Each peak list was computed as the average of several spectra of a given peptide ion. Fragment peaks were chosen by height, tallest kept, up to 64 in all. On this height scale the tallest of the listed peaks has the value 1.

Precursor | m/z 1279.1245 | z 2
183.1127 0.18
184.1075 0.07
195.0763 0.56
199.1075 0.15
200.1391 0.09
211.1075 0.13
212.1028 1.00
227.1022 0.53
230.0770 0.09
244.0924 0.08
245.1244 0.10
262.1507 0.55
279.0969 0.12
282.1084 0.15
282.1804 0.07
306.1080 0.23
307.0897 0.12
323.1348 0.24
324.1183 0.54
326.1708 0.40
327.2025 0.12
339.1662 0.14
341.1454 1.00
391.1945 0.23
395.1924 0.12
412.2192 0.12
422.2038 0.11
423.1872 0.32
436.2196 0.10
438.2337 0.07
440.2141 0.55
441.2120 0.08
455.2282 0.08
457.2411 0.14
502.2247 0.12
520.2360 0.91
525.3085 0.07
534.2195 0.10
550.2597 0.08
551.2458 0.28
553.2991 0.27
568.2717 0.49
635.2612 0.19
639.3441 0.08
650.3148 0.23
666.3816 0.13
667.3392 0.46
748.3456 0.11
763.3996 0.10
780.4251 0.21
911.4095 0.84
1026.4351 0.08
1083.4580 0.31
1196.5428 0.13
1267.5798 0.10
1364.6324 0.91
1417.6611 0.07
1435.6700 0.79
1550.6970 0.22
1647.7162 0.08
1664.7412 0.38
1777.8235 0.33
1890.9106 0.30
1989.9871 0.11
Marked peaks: 212.1028 [b_2]; 341.1454 [b_3]; 1364.6324 [y_12]; 520.2360 [y_4]; 911.4095 [y_7]; 1435.6700 [y_13]; 195.0763 [b_2-17]; 440.2141 [b_4]; 262.1507 [y_2]; 324.1183 [b_3-17]; 227.1022 [int. PE]; 568.2717 [b_5]; 667.3392 [b_6]; 326.1708 [int. PEV]; 1664.7412 [y_15]; 1777.8235 [y_16]; 423.1872 [b_4-17]; 1083.4580 [y_9]; 1890.9106 [y_17]; 551.2458 [b_5-17]; 553.2991 [int. PEVQV]; 323.1348 [b_3-18]; 391.1945 [y_3]; 650.3148 [b_6-17]; 1550.6970 [y_14]; 780.4251 [b_7]; 635.2612 [y_5]; 199.1075 [int. PE-28]; 1196.5428 [y_10]; 666.3816 [int. PEVQVL]; 327.2025 [int. VQV]; 502.2247 [y_4-18]; 279.0969 [int. DY]; 412.2192 [a_4]; 748.3456 [y_6]; 1989.9871 [y_18]; 422.2038 [b_4-18]; 763.3996 [b_7-17]; 245.1244 [y_2-17]; 1267.5798 [y_11]; 230.0770 [int. ND]; 1647.7162 [y_15-17]; 441.2120 [b_4+i]; 639.3441 [a_6]; 1026.4351 [y_8]; 550.2597 [b_5-18]; 184.1075 [a_2]; 1417.6611 [y_13-18]; 282.1804 [int. PAL]
Top hit: NPEVQVLLNDAPALGDYLDEESR
Reliability: almost certain, 99%
Competing matches: none
Mods: none
Monoisotopic mass: 2556.2344 Da
Explained intensity: 89%
Residues whose order the peaks leave open: N1-P2, S22-R23

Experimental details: Derived from Escherichia coli. Fragmented by HCD.